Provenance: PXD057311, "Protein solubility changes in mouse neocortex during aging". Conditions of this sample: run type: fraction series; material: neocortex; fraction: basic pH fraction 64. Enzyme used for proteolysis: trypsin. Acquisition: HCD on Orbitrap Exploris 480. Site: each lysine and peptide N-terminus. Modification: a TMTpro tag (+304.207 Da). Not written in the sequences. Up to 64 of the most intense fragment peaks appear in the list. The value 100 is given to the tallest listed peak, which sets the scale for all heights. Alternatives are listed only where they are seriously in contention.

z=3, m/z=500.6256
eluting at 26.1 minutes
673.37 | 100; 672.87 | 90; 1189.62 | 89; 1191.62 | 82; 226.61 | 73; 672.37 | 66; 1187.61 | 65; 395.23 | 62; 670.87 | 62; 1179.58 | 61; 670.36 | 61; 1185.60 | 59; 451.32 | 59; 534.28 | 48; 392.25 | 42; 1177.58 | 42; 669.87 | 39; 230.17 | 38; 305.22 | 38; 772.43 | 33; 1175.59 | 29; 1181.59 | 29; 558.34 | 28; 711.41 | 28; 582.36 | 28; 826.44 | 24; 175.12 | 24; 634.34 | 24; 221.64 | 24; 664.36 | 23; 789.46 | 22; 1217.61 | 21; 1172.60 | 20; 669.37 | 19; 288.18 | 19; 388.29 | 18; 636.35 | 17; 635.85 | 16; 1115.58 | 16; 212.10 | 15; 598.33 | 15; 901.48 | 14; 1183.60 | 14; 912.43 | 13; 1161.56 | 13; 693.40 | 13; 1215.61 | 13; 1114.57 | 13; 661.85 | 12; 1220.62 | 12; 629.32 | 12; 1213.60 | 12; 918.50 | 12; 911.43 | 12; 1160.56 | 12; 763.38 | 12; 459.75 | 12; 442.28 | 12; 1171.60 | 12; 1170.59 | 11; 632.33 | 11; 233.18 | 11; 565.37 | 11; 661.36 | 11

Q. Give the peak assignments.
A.
451.32,y1 +K
582.36,y2 +M
711.41,y3 +E
826.44,y4 +D
288.18,b2^2 +NR
789.46,b4 +VD
395.23,b4^2
918.50,b5 +E
459.75,b5^2
693.40,y3-H2O
558.34,b2-NH3
772.43,b4-NH3
901.48,b5-NH3
305.22,cleaved tag

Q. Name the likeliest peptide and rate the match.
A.
  NRVDEMK, almost certain

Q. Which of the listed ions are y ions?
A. y1, y2, y3 and y4.

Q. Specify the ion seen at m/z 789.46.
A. It is b4 at m/z 789.46: the first 4 residues (NRVD), charge 1+.

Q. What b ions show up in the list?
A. b2, b4 and b5.

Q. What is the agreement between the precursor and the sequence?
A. The error is +8.4 ppm, given a calculated m/z of 500.6214.